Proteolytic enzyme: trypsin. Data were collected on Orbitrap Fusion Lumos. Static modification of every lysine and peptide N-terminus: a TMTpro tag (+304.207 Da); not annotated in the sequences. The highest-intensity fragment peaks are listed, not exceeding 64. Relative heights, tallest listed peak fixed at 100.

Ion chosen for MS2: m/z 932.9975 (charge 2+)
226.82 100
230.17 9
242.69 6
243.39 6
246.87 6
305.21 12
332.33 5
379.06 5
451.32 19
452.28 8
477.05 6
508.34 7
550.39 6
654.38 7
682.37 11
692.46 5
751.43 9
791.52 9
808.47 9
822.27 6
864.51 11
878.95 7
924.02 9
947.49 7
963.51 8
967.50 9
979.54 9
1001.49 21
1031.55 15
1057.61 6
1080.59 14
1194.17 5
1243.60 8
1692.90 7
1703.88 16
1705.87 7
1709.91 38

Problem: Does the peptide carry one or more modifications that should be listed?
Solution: No, none.

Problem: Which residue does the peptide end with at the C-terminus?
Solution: Lysine, symbol K.

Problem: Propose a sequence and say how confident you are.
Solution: FTEGFDIENGK - 99%

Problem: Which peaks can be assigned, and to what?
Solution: 305.21 (tag ion); 451.32 (y1+); 452.28 (b1+); 508.34 (y2+); 654.38 (a3+); 682.37 (b3+); 751.43 (y4+); 864.51 (y5+); 979.54 (y6+); 1001.49 (b6+); 1243.60 (b8+)

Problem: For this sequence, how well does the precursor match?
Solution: That is an error of -3.2 ppm, since the calculated m/z is 933.0005.